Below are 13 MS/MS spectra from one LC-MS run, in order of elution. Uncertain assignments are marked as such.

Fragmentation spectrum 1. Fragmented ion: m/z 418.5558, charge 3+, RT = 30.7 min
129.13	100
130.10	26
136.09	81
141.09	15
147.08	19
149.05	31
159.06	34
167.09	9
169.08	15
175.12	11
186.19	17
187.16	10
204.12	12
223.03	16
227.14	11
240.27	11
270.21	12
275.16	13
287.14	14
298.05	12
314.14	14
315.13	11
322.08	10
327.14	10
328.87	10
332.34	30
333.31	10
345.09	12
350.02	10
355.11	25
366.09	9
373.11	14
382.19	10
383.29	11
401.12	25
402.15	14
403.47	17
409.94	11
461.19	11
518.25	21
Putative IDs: {"(cam)-LKEDSYWKK": 0.20, "LKEDSYWK(cam)K": 0.15, "LKE(cam)DSYWKK": 0.05}
The fragments leave the site open.
Peaks accounted for under the best match: y1-H2O at 129.13; immonium Y at 136.09; y1 at 147.08; immonium W at 159.06; y2 at 275.16; y3 at 461.19

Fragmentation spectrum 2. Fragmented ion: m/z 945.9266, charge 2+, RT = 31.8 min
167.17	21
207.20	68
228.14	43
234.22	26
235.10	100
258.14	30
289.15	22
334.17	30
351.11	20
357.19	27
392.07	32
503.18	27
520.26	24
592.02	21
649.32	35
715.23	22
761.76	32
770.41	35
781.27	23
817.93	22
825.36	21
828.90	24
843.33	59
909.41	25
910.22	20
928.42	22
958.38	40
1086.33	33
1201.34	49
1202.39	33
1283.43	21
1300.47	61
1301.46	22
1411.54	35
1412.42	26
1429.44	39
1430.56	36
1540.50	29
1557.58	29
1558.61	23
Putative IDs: {"YAVQEVDQDH(cam)EQGTSK": 0.70}
Peaks accounted for: a2 at 207.20; y2 at 234.22; b2 at 235.10; b3 at 334.17; y4 at 392.07; y5-NH3 at 503.18; y5 at 520.26; y6 at 649.32; y12^2 at 715.23; y7-H2O at 825.36; y14^2 at 828.90; y7 at 843.33; y8 at 958.38; y9 at 1086.33; y10 at 1201.34; y10 M+1 at 1202.39; y11-NH3 at 1283.43; y11 at 1300.47; y11 M+1 at 1301.46; y12 at 1429.44; y12 M+1 at 1430.56; y13-NH3 at 1540.50; y13 at 1557.58; y13 M+1 at 1558.61

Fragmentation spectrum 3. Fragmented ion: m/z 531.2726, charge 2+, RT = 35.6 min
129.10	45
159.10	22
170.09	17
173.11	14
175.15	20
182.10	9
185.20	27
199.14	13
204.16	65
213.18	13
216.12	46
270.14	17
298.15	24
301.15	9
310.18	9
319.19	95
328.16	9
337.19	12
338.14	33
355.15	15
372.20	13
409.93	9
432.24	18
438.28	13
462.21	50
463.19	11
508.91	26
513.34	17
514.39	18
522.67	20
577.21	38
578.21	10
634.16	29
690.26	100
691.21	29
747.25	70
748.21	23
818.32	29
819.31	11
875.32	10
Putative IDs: {"WK(cam)IDGTER": 0.65, "(cam)-WKIDGTER": 0.05}
The fragments leave the site open.
Peaks accounted for under the best match: y1 at 175.15; b2-NH3 at 355.15; b2 at 372.20; y7^2 at 438.28; y4 at 462.21; y4 M+1 at 463.19; y5 at 577.21; y5 M+1 at 578.21; y6 at 690.26; y6 M+1 at 691.21; y7 at 875.32

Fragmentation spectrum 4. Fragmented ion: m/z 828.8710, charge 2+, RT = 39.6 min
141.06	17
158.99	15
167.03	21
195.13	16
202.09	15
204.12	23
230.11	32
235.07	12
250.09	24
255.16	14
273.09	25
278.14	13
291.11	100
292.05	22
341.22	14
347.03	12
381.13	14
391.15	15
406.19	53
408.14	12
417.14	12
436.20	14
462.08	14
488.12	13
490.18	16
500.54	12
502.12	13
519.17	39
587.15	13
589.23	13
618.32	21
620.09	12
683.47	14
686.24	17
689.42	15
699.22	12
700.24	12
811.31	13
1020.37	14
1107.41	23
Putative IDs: not identified

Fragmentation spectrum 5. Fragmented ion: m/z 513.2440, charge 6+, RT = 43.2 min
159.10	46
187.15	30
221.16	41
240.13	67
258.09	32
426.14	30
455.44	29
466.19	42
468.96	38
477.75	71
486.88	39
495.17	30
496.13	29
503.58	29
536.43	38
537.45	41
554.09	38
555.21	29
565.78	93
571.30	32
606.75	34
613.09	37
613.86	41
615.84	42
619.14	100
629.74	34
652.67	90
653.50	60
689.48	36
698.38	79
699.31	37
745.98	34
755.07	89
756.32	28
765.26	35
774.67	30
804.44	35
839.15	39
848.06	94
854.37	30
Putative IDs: {"EKWQQGNTFTC(cam)SVLHEGLH(cam)NHHTEK": 0.15, "EKWQQGNTFTC(cam)SVLHEGLHNHH(cam)TEK": 0.15, "EKWQQGNTFTC(cam)SVLHE(cam)GLHNHHTEK": 0.15, "EKWQQGNTFTC(cam)SVLHEGLHNHHTE(cam)K": 0.10}
The fragments leave the site open.
Peaks accounted for under the best match: immonium W at 159.10; b2 at 258.09; b3-H2O at 426.14; b8^2 at 486.88; y12^3 at 503.58; y15^3 at 619.14; y12^2 at 755.07; y6 at 765.26; y13^2 at 804.44; y14^2 at 848.06; b7-NH3 or b21^3 at 854.37

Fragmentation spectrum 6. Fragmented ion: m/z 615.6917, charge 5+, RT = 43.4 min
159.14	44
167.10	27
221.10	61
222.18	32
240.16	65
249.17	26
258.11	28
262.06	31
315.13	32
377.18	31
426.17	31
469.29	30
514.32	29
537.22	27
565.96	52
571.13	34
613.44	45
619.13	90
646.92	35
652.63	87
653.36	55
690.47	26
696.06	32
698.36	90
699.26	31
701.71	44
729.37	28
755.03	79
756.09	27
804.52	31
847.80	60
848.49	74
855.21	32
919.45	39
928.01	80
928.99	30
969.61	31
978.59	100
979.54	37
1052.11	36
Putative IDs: {"EKWQQGNTFTC(cam)SVLH(cam)EGLHNHHTEK": 0.15, "EKWQQGNTFTC(cam)SVLHEGLHNH(cam)HTEK": 0.15, "EKWQQGNTFTC(cam)SVLHEGLH(cam)NHHTEK": 0.15, "EKWQQGNTFTC(cam)SVLHE(cam)GLHNHHTEK": 0.10}
The fragments leave the site open.
Peaks accounted for under the best match: immonium W at 159.14; b2-H2O at 240.16; b2 or y2-H2O at 258.11; y3 at 377.18; y4 at 514.32; y14^3 at 565.96; y15^3 at 619.13; y11^2 at 698.36; y17^3 at 701.71; a6 or y18-H2O^3 at 729.37; y12^2 at 755.03; y13^2 at 804.52; y14^2 at 847.80; y15^2 at 928.01; y16^2 at 978.59; y17^2 at 1052.11

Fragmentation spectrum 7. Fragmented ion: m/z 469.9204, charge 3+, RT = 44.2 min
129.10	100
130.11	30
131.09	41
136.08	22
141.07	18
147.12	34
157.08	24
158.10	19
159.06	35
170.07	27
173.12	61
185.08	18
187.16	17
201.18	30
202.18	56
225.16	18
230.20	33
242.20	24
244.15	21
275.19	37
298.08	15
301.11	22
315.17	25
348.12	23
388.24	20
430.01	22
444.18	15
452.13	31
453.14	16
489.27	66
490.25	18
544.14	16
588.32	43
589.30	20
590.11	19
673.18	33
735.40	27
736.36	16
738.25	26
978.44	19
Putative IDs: {"QTSNISM(ox)NRVIK with an M+1 precursor": 0.99}
Mods: oxidation on M7
Explained intensity: 31%
Source protein: Sperm-specific protein Don juan (PBANKA_1029400, A0A509AJS8)
Order not fixed by the main ion series: Q1-T2, S3-N4, S6-M7, N8-I11
Peaks accounted for: y1-H2O at 129.10; y1 at 147.12; a2 at 202.18; b2 at 230.20; y2-H2O at 242.20; y5^2 at 315.17; y8^2 at 489.27; b5 at 544.14

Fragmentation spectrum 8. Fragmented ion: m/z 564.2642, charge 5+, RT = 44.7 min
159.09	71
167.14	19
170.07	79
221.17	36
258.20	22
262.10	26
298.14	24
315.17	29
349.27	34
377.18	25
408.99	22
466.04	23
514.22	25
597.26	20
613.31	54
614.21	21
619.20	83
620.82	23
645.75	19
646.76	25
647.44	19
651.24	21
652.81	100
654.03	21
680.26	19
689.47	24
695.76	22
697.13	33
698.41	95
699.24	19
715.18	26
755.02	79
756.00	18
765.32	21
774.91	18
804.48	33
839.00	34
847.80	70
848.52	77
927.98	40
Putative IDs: {"WQQGNTFTC(cam)SVLHEGLH(cam)NHHTEK": 0.25, "WQQGNTFTC(cam)SVLH(cam)EGLHNHHTEK": 0.25, "WQQGNTFTC(cam)SVLHE(cam)GLHNHHTEK": 0.15, "WQQGNTFTC(cam)SVLHEGLHNH(cam)HTEK": 0.05}
The fragments leave the site open.
Peaks accounted for under the best match: immonium W at 159.09; b2-NH3 at 298.14; b2 at 315.17; y3 at 377.18; y11^3 at 466.04; y4 at 514.22; b5-NH3 at 597.26; y15^3 at 619.20; y5 at 651.24; y16^3 at 652.81; y11-H2O^2 at 689.47; y11^2 at 698.41; b6 at 715.18; y12^2 at 755.02; y6 at 765.32; y13^2 at 804.48; y14^2 at 847.80; y15^2 at 927.98

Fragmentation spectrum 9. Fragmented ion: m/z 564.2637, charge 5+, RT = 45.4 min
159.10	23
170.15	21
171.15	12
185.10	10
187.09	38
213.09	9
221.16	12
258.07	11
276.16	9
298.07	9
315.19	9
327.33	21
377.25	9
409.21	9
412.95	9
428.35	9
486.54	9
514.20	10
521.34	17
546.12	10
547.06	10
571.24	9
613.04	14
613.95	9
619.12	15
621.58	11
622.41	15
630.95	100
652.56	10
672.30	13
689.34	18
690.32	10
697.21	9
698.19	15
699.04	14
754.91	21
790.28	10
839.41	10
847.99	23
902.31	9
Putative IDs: {"WQQGNTFTC(cam)SVLH(cam)EGLHNHHTEK": 0.25, "WQQGNTFTC(cam)SVLHE(cam)GLHNHHTEK": 0.15, "WQQGNTFTC(cam)SVLHEGLHNHH(cam)TEK": 0.15, "WQQGNTFTC(cam)SVLHEGLHNH(cam)HTEK": 0.10}
The fragments leave the site open.
Peaks accounted for under the best match: immonium W at 159.10; y2-H2O or y4^2 at 258.07; y2 at 276.16; b2-NH3 at 298.07; b2 at 315.19; y3 at 377.25; y4 at 514.20; y15^3 at 619.12; b6-H2O at 697.21; y11^2 or b6-NH3 at 698.19; y12^2 at 754.91; y14^2 at 847.99; y7 or b15^2 at 902.31

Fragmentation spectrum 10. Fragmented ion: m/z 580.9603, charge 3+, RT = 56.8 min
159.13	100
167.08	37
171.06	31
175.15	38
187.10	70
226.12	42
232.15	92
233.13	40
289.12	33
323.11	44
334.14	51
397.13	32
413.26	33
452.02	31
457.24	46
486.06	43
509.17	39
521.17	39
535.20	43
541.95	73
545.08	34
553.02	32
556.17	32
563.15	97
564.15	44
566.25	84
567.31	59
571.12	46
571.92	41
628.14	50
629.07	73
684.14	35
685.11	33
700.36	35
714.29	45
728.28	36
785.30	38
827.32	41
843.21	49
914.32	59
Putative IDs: none found

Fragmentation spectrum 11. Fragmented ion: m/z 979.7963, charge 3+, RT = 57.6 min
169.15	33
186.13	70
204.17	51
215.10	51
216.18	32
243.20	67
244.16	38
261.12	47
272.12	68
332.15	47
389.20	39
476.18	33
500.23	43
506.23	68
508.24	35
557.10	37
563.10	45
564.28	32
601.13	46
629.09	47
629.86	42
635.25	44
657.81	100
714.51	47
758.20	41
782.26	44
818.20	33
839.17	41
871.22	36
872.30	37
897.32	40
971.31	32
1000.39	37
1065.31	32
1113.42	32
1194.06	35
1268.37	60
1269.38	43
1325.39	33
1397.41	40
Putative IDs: {"LEKEIETYH(cam)NLLEGGQEDFESSGAGK": 0.25, "LEKEIE(cam)TYHNLLEGGQEDFESSGAGK": 0.15, "LEK(cam)EIETYHNLLEGGQEDFESSGAGK": 0.15, "LEKE(cam)IETYHNLLEGGQEDFESSGAGK": 0.10}
The fragments leave the site open.
Peaks accounted for under the best match: y2-H2O or b3^2 at 186.13; y2 at 204.17; a2 at 215.10; b2 at 243.20; y4 at 332.15; b4 at 500.23; y6 at 506.23; y7 at 635.25; b10^2 at 657.81; b11^2 at 714.51; y8 at 782.26; y9 at 897.32; y13 at 1268.37; y13 M+1 at 1269.38; y14 at 1397.41

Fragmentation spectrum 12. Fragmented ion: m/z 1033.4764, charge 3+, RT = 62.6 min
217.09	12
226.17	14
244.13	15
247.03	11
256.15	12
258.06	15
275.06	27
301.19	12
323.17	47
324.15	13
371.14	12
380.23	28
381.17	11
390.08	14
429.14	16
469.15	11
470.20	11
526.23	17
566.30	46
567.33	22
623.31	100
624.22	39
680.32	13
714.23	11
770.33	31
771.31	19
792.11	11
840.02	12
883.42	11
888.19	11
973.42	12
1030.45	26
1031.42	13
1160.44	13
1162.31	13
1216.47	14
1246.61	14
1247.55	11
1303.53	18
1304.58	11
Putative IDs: {"NC(cam)GGDC(cam)KPC(cam)IC(cam)TGSEVSSVFIFPPK(cam)PK": 0.40}
Peaks accounted for: y2 at 244.13; a2 at 247.03; b2 at 275.06; y3 at 429.14; y4 at 526.23; y5 at 623.31; y5 M+1 at 624.22; y6 at 770.33; y6 M+1 at 771.31; b7 at 792.11; y7 at 883.42; y8 at 1030.45; y8 M+1 at 1031.42; b10 at 1162.31; y10 at 1216.47; y11 at 1303.53; y11 M+1 at 1304.58

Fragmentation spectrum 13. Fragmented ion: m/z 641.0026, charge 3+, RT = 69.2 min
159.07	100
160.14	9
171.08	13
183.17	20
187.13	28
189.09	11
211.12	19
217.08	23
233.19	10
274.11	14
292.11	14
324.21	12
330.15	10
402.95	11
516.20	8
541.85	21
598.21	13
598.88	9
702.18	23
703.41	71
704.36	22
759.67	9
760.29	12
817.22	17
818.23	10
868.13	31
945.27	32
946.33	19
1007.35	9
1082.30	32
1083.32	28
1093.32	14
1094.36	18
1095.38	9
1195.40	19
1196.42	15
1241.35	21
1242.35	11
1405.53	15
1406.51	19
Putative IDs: no reliable match

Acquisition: organism=Plasmodium berghei ANKA. The study examines how the guanylyl cyclase GCα is regulated in Plasmodium berghei, identifying membrane cofactors UGO and SLF needed for schizont egress and gametocyte stimulation. Co-immunoprecipitations from purified gametocytes were analysed by mass spectrometry to find GCα interaction partners. Recorded for this sample: strain: ANKA; material: purified gametocytes; extract: co-immunoprecipitation, on-bead trypsin digest. Digestion of the proteins employed trypsin. Spectra from Orbitrap Fusion Lumos. MS2 resolution: low (0.5 m/z tolerance).